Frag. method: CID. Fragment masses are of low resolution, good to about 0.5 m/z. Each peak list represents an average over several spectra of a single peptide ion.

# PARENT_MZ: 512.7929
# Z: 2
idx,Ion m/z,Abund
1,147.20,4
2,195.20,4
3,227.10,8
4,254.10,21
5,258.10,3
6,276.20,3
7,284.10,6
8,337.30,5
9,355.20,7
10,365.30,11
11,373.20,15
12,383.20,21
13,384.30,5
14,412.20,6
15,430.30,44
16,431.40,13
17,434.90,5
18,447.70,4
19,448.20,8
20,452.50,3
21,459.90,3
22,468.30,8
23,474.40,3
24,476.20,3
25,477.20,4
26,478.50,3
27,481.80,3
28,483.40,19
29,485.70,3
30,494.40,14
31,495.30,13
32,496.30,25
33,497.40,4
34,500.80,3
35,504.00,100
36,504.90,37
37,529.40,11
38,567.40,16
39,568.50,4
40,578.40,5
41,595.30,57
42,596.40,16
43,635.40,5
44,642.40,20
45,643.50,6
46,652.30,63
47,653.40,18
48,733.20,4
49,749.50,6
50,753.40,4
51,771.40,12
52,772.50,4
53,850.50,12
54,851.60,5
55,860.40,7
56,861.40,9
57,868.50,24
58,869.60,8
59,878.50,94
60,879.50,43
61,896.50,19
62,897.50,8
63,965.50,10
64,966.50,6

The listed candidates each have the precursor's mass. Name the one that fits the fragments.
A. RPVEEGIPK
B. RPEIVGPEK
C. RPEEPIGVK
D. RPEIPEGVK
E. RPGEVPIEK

Candidate B.

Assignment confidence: 99%
Ions assigned: [(504.00, "precursor-H2O^2"), (878.50, "b8"), (652.30, "b6"), (595.30, "b5"), (430.30, "y4"), (879.50, "b8 M+1"), (496.30, "b4"), (868.50, "y8"), (383.20, "b3"), (254.10, "b2"), (642.40, "y6"), (653.40, "b6 M+1"), (567.40, "a5"), (596.40, "b5 M+1"), (373.20, "y3"), (431.40, "y4 M+1"), (850.50, "y8-H2O or a8"), (771.40, "y7"), (365.30, "b3-H2O"), (529.40, "y5"), (861.40, "b8-NH3"), (869.60, "y8 M+1"), (468.30, "a4"), (860.40, "b8-H2O"), (412.20, "y4-H2O"), (643.50, "y6 M+1"), (749.50, "b7"), (384.30, "b3 M+1"), (434.90, "y8^2"), (635.40, "b6-NH3"), (578.40, "b5-NH3"), (497.40, "b4 M+1"), (147.20, "y1"), (753.40, "y7-H2O"), (772.50, "y7 M+1"), (258.10, "y2-H2O"), (276.20, "y2")]